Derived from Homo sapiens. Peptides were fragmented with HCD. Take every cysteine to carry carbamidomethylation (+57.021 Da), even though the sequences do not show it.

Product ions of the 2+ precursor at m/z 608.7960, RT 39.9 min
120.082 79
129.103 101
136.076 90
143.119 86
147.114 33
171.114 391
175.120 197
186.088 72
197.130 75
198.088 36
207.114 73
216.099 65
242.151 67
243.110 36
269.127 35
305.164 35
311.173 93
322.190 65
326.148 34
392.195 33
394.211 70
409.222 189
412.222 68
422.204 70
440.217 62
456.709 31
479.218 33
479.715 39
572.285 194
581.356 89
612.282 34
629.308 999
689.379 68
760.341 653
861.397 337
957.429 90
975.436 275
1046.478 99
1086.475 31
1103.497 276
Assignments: {"175.120": "y1", "322.190": "y2", "409.222": "y3", "572.285": "y4", "629.308": "y5", "760.341": "y6", "861.397": "y7", "975.436": "y8", "1046.478": "y9", "1103.497": "y10", "171.114": "b2", "242.151": "b3", "305.164": "y2-NH3", "392.195": "y3-NH3", "612.282": "y5-NH3", "957.429": "y8-H2O", "479.218": "y8-H2O++", "479.715": "y8-NH3++", "1086.475": "y10-NH3", "440.217": "b5-NH3", "143.119": "a2", "186.088": "AN internal", "198.088": "NT-H2O internal", "216.099": "NT internal", "243.110": "GAN internal", "120.082": "immonium F", "136.076": "immonium Y"}
First choice: LGANTMGYSFR
ID confidence: secure
Mods: none; Theoretical neutral mass: 1215.5706 Da; Precursor mass error: +5.6 ppm; Intensity explained: 84%; Bonds covered: 10 of 10; Protein match: Fibroblast growth factor receptor-like 1 (FGFRL1, Q8N441); Protein positions: 339-349; Precursor neutral mass: 1215.577 Da